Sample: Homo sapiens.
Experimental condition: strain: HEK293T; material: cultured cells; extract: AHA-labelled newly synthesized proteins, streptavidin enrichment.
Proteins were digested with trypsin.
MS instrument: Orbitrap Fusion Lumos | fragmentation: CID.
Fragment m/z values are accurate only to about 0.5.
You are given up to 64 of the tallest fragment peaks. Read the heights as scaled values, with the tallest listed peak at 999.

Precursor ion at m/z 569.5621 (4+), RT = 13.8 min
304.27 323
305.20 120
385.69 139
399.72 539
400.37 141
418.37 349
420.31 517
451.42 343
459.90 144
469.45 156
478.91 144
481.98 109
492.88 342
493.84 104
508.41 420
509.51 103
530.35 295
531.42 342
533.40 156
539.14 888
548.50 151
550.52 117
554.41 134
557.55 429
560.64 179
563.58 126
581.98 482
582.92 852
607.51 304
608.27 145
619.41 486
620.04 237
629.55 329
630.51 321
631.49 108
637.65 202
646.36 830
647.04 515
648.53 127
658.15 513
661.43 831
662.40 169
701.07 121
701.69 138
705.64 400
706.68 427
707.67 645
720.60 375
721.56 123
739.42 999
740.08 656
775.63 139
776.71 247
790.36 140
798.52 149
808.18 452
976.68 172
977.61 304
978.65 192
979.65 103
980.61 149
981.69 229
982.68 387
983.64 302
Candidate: [TMTpro]-DIQHWESLK[TMTpro]PEER (99%)
Formula: C89[13C]14H161N23[15N]4O30
Calculated mass: 2274.2254 Da
Explained intensity: 43%
Bonds covered: 9 of 12
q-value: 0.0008
Precursor neutral mass: 2274.219 Da
Order taken from the database: S7-L8, P10-E11, E12-R13
Peak labels: y2 (304.27); b4++ (399.72); b1 (420.31); y5++ (481.98); b5++ (492.88); y4 (530.35); b2 (533.40); y10+++ (539.14); b6-H2O++ (548.50); b6++ (557.55); y7++ or y11+++ (581.98); b9+++ (582.92); y8++ (646.36); b8-H2O++ (648.53); b3 (661.43); b3 isotope (662.40); y9++ (739.42); b4 (798.52); y10++ (808.18)